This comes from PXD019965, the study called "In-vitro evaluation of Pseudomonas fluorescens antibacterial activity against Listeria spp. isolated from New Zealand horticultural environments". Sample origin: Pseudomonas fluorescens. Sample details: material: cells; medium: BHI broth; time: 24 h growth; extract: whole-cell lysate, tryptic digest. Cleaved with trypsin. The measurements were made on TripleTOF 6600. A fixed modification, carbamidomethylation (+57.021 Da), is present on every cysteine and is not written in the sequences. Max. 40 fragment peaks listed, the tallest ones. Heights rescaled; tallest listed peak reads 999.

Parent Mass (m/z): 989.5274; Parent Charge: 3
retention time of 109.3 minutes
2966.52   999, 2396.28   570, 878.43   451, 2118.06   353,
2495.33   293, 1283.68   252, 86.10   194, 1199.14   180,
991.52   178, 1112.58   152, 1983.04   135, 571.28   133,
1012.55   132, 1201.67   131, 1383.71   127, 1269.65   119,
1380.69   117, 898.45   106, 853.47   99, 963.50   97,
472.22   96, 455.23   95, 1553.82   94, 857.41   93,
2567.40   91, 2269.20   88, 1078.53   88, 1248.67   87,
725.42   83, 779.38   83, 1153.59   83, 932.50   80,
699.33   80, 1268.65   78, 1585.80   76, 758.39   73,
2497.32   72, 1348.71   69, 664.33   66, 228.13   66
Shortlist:
1. GASGQAVQNLNILFGLDEKLGLSHAGM[Oxidation]LP, probability 90%
Theoretical neutral mass: 2965.5331 Da | Intensity explained: 38% | Bond coverage: 9 of 28 | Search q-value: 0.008 | Protein: N-acetyl-gamma-glutamyl-phosphate reductase (argC, A0A5E7S1Y3) | Position in protein: 316-344 | Measured neutral mass: 2965.560 Da
Identified fragments: 898.45 y_9, 1268.65 y_12, 1383.71 y_13, 1553.82 y_15, 2396.28 y_22, 2495.33 y_23, 1283.68 y_24++, 472.22 b_6, 571.28 b_7, 699.33 b_8, 1153.59 b_12, 1012.55 y_19-NH3++, 1248.67 b_13-H2O, 86.10 imm L/I, 1269.65 y_12 M+1